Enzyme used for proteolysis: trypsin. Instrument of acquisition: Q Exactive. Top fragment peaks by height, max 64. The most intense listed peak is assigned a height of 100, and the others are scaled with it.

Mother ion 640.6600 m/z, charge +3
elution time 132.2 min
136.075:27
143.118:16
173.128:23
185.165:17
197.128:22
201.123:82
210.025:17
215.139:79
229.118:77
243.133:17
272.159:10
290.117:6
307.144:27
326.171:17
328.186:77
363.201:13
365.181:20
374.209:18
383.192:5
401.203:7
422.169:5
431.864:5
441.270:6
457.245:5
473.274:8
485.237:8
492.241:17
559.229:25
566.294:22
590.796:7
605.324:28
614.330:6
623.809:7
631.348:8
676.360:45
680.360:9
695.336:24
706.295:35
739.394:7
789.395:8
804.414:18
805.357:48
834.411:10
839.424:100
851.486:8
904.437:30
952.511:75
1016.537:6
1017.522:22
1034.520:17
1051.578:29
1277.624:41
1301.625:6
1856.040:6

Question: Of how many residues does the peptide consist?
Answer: 16 residues.

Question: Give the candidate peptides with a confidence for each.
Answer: {"EITGIEPYLVVFHDC[+57.0215]K": 0.99}

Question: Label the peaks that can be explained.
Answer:
307.144	y2 +C[+57.0215]K
422.169	y3 +D
559.229	y4 +H
706.295	y5 +F
805.357	y6 +V
904.437	y7 +V
1017.522	y8 +L
590.796	y9^2 +Y
1277.624	y10 +P
839.424	y14^2
243.133	b2 +EI
401.203	b4 +TG
1016.537	b9
290.117	y2-NH3
695.336	y11-NH3^2
326.171	b3-H2O
383.192	b4-H2O
215.139	a2
272.159	ITG internal
374.209	PYL internal
473.274	PYLV internal
136.075	Imm-Y
Probably co-isolated: DIVLYALESTR, charge 2, m/z 640.35; its peaks: b2 229.118, b3 328.186, y3 363.201, b4 441.270, y4 492.241, y5 605.324, y6 676.360, y8 952.511, y9 1051.578